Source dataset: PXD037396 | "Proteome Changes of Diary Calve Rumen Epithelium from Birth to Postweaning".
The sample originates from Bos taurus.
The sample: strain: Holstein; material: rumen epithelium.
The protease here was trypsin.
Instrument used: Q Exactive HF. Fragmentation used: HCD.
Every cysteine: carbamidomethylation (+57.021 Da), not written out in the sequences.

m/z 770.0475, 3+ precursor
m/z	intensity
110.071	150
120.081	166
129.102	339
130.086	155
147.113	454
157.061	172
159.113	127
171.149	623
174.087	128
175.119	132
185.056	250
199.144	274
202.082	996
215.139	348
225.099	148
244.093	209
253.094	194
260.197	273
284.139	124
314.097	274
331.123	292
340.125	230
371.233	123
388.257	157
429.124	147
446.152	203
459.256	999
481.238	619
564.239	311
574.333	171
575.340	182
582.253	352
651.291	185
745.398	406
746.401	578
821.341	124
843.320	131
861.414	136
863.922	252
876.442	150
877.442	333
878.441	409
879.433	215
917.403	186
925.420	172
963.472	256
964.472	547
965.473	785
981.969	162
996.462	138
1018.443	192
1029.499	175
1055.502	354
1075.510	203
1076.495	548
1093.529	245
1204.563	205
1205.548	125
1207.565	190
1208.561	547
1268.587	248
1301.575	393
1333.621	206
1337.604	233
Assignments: y1 = 175.119 | y9 = 1076.495 | y10 = 1204.563 | y11 = 1333.621 | y17^2 = 981.969 | y18^2 = 1055.502 | b2 = 199.144 | b8 = 876.442 | a2 = 171.149 | Imm-F = 120.081
Assignment: VVFSESVQVEKGDTEQEIER
How sure: fairly confident, 90%
Chemical formula: C98H158N26O38
Calculated mass: 2307.1230 Da
Mass error: -1.0 ppm
Matched intensity: 15%
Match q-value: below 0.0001
Observed mass: 2307.121 Da
Residues whose order the peaks leave open: S4-Q8, G12-E19
Probably co-isolated: SNEDQSMGNWQIK (2+, m/z 768.84): y1 = 147.113 | b2 = 202.082 | y2 = 260.197 | b3 = 331.123 | y3 = 388.257 | b4 = 446.152 | y4 = 574.333 | y6 = 745.398 | y8 = 963.472